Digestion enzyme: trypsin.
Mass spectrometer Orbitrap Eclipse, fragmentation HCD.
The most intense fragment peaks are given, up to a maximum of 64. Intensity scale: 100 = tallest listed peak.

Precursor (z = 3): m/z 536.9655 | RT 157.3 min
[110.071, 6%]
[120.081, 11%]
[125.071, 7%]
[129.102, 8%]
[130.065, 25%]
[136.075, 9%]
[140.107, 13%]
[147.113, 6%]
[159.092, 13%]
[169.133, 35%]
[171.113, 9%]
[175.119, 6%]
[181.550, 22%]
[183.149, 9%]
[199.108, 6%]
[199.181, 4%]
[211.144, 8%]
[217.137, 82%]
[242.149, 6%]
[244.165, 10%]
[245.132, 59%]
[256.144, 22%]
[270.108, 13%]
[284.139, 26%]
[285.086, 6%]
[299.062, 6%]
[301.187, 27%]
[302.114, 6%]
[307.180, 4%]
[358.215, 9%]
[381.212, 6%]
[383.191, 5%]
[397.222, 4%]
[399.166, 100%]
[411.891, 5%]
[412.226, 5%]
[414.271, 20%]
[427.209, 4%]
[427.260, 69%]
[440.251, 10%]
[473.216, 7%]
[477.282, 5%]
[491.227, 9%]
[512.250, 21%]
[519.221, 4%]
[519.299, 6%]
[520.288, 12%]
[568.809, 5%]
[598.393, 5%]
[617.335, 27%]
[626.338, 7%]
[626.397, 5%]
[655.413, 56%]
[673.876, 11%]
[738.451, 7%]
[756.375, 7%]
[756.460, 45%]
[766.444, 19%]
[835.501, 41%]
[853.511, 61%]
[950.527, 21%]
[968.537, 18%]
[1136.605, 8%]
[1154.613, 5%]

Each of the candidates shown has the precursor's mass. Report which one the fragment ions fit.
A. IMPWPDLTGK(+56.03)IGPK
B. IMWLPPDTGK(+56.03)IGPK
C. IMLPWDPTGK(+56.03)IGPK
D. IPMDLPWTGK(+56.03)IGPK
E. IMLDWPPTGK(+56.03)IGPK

IMLPWDPTGK(+56.03)IGPK, labeled C. Matches among the b and y ions: 8 for A, 9 for B, 15 for C, 8 for D and 13 for E.

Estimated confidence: 90%
Ions assigned: y1 (147.113); y2 (244.165); y3 (301.187); y4 (414.271); y5 (598.393); y6 (655.413); y7 (756.460); y8 (853.511); y8²⁺ (427.260); y9 (968.537); y10 (1154.613); y11²⁺ (626.338); b2 (245.132); b3 (358.215); b6 (756.375); y1-H2O (129.102); y7-H2O (738.451); y8-H2O (835.501); y9-H2O (950.527); y10-H2O (1136.605); y10-H2O²⁺ (568.809); y11-H2O²⁺ (617.335); y12-H2O²⁺ (673.876); a2 (217.137); int IG (171.113); int LP-CO (183.149); int PT (199.108); int LP (211.144); int GK(+56.03) (242.149); int PW-CO (256.144); int PW (284.139); int WD (302.114); int LPW (397.222); int PWD (399.166); int PTGK(+56.03) (440.251); int LPWD (512.250); imm(W) (159.092)